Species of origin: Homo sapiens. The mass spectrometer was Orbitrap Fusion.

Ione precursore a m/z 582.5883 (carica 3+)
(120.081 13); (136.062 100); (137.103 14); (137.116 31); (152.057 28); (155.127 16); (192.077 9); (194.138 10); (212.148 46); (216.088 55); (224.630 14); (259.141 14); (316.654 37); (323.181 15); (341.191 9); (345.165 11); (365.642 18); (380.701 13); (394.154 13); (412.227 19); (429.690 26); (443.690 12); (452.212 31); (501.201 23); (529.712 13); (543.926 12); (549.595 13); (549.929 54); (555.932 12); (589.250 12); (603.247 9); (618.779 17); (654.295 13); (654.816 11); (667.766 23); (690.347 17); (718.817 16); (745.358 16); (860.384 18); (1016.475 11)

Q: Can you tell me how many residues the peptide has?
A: A total of 15 residues.

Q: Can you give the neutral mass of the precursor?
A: 1744.743 Da, the result of (m/z minus 1.00728) times 3.

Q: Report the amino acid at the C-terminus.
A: Lysine (K)

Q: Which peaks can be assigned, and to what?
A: y1 +K[Label:13C(6)15N(2)] 155.127; y2 +G 212.148; y3 +E 341.191; y4 +A 412.227; y7 +GFE 745.358; y8 +D 860.384; y10 +GV 1016.475; b3++ +R[Label:13C(6)15N(4)]R[Label:13C(6)15N(4)]D 224.630; b5++ +S[Phospho]D 365.642; b6++ +G 394.154; b7++ +V 443.690; b8++ +D 501.201; b9++ +G 529.712; b10++ +F 603.247; b11++ +E 667.766; y1-H2O 137.116; y2-H2O 194.138; y3-H2O 323.181; b4-H3PO4++ 259.141; b5-H3PO4++ 316.654; b6-H3PO4++ 345.165; b8-H3PO4++ 452.212; b11-H3PO4++ 618.779; b12-H3PO4++ 654.295; b13-H3PO4++ 718.817; precursor-H3PO4+++ 549.929; imm. F 120.081

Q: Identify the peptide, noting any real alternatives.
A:
* R[Label:13C(6)15N(4)]R[Label:13C(6)15N(4)]DS[Phospho]DGVDGFEAEGK[Label:13C(6)15N(2)] 0.99

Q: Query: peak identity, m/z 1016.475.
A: The annotation at m/z 1016.475 is y10, which stands for the last 10 residues (GVDGFEAEGK), charge 1+.